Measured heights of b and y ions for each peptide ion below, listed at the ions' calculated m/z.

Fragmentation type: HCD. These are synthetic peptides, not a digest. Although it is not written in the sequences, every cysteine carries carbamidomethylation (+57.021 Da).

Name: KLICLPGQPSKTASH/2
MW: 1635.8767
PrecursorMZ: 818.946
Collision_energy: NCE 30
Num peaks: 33
156.077 41 y1
242.186 7 b2
243.109 24 y2
314.146 10 y3
355.270 22 b3
415.194 13 y4
505.257 7 y10²⁺
515.301 17 b4
543.289 6 y5
561.799 2 y11²⁺
628.385 49 b5
630.321 2 y6
641.814 4 y12²⁺
662.376 2 b12²⁺
697.895 4 b13²⁺
698.356 15 y13²⁺
725.438 3 b6
727.373 45 y7
741.411 6 b14²⁺
754.898 7 y14²⁺
782.459 3 b7
855.432 4 y8
910.518 20 b8
912.453 8 y9
1007.571 1 b9
1009.506 100 y10
1094.603 2 b10
1122.590 10 y11
1222.698 3 b11
1282.621 11 y12
1323.745 1 b12
1394.782 3 b13
1481.814 1 b14

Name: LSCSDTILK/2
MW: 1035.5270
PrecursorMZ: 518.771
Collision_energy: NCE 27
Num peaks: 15
147.113 12 y1
201.123 36 b2
260.197 11 y2
361.154 2 b3
373.281 3 y3
418.713 41 y7²⁺
462.229 22 y8²⁺
474.329 8 y4
563.213 2 b5
589.356 10 y5
664.261 3 b6
676.388 47 y6
777.345 3 b7
836.418 96 y7
923.450 100 y8

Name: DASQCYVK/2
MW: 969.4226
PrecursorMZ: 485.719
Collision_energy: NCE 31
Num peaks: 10
147.113 45 y1
187.071 56 b2
246.181 15 y2
274.103 4 b3
349.171 4 y5²⁺
392.687 5 y6²⁺
409.245 13 y3
569.275 55 y4
697.334 27 y5
784.366 100 y6

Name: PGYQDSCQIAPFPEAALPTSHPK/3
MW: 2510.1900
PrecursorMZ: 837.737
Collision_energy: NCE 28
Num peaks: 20
147.113 9 y1
155.081 9 b2
244.166 17 y2
333.682 10 y6²⁺
446.203 14 b4
561.230 38 b5
574.309 94 y11²⁺
666.357 100 y6
696.370 27 y13²⁺
731.888 13 y14²⁺
779.441 29 y7
850.478 25 y8
921.515 24 y9
936.352 38 b8
1049.436 51 b9
1120.473 64 b10
1147.611 67 y11
1294.679 8 y12
1364.594 28 b12
1391.732 33 y13

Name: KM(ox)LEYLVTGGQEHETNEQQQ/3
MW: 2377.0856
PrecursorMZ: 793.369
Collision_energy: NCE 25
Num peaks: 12
147.076 100 y1
275.135 29 y2
276.138 9 b2
447.244 11 b7²⁺
497.768 11 b8²⁺
794.412 18 b6
866.914 26 b15²⁺
893.480 27 b7
923.936 33 b16²⁺
988.457 79 b17²⁺
1052.486 96 b18²⁺
1116.516 72 b19²⁺

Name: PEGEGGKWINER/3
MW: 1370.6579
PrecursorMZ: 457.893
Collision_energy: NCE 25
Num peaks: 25
175.119 8 y1
227.103 27 b2
266.148 1 y4²⁺
284.124 5 b3
304.162 2 y2
328.156 4 b7²⁺
359.188 12 y5²⁺
413.167 7 b4
418.204 28 y3
421.196 13 b8²⁺
423.235 4 y6²⁺
451.746 2 y7²⁺
470.188 1 b5
477.738 4 b9²⁺
480.257 23 y8²⁺
527.210 4 b6
531.289 38 y4
544.778 5 y9²⁺
573.289 100 y10²⁺
599.280 1 b11²⁺
637.810 69 y11²⁺
655.305 15 b7
717.368 27 y5
902.484 1 y7
959.506 1 y8